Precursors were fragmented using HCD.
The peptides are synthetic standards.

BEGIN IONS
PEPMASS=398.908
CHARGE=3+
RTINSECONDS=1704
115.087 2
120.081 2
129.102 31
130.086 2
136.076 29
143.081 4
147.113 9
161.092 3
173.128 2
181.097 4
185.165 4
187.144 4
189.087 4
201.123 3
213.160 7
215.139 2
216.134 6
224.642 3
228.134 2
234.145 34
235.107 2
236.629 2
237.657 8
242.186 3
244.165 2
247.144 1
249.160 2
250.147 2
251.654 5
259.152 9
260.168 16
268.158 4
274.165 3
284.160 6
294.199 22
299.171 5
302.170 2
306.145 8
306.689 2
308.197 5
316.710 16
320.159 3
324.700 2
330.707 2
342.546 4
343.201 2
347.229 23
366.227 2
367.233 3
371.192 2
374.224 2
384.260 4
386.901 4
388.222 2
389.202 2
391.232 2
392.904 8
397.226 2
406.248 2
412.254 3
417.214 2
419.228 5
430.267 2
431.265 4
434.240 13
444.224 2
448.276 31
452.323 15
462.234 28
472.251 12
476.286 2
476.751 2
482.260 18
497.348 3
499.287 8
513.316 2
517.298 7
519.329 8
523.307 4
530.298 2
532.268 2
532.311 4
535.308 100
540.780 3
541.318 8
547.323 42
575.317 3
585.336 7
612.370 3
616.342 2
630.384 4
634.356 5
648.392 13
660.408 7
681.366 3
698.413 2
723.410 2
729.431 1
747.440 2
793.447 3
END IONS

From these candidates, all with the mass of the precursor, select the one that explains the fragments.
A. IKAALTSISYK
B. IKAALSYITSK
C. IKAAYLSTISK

(C)

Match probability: 99%
Peak labels: y(1) (147.113), y(2) (234.145), y(3) (347.229), y(4) (448.276), y(4)^2 (224.642), y(5) (535.308), y(5)^2 (268.158), y(6) (648.392), y(6)^2 (324.700), y(10)^2 (541.318), b(2) (242.186), b(4) (384.260), b(5) (547.323), b(5)^2 (274.165), b(6) (660.408), b(6)^2 (330.707), b(7) (747.440), b(7)^2 (374.224), y(1)-H2O (129.102), y(1)-NH3 (130.086), y(2)-H2O (216.134), y(4)-H2O (430.267), y(5)-H2O (517.298), y(5)-H2O^2 (259.152), y(6)-H2O (630.384), y(7)-H2O (793.447), y(7)-H2O^2 (397.226), y(10)-H2O^2 (532.311), b(4)-NH3 (367.233), b(5)-NH3 (530.298), b(7)-H2O (729.431), a(5) (519.329), p-H2O^3 (392.904), internal AA-CO (115.087), internal AA (143.081), internal ST-CO (161.092), internal LS-CO (173.128), internal TI-CO (187.144), internal ST (189.087), internal LS (201.123), internal TI (215.139), internal AY (235.107), internal LST-H2O (284.160), internal LST (302.170), internal AAY (306.145), internal STIS (389.202), internal AAYL (419.228), internal KAAY (434.240), Imm-Y (136.076)